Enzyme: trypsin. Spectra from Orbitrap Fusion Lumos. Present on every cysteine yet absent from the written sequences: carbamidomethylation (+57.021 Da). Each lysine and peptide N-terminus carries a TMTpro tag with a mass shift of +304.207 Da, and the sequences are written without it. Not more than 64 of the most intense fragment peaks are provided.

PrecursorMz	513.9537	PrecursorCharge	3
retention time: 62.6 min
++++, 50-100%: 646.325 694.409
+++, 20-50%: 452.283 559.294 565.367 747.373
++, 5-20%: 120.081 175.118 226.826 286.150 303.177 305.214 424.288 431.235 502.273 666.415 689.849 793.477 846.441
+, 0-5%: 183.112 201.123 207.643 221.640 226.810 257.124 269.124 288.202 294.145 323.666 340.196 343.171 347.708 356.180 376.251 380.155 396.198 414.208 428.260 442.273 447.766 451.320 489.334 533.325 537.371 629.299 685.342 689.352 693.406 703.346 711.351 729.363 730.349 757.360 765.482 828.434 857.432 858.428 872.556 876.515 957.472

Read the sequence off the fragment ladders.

Neutral precursor mass: 1538.839 Da, from m/z 513.9537 at charge 3+.

Stepping through the y ions from the C-terminus, beginning from water plus a proton (19.018):
y1 175.118: +156.100 = R
y2 303.177: +128.059 = Q
y3 431.235: +128.058 = Q
y4 502.273: +71.038 = A
y5 559.294: +57.021 = G
y6 646.325: +87.031 = S
y7 747.373: +101.048 = T
y8 846.441: +99.068 = V
From the final y ion to the full peptide (MH+): 693.41 = a gap (residues unknown)

b ladder, starting at 1.007 for a proton, read from the N-terminus:
b1 452.283: +451.276 = F with the terminal +304.21
b2 565.367: +113.084 = L/I
b3 694.409: +129.042 = E
b4 793.477: +99.068 = V

Record: peptide FLEVTSGAQQR, matched; mass 1538.838 Da, calculated. Note that the steps do not separate L from I.

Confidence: 99%
What each peak is: {"y1": 175.118, "y2": 303.177, "y3": 431.235, "y4": 502.273, "y5": 559.294, "y6": 646.325, "y6++": 323.666, "y7": 747.373, "y8": 846.441, "b1": 452.283, "b2": 565.367, "b3": 694.409, "b4": 793.477, "y2-NH3": 286.150, "y3-NH3": 414.208, "y6-NH3": 629.299, "y7-H2O": 729.363, "y7-NH3": 730.349, "y8-H2O": 828.434, "y9-H2O": 957.472, "b5-H2O": 876.515, "a1": 424.288, "a2": 537.371, "a3": 666.415, "a4": 765.482, "internal-VT-H2O": 183.112, "internal-VT": 201.123, "internal-QQ": 257.124, "immonium F": 120.081, "cleaved tag": 305.214}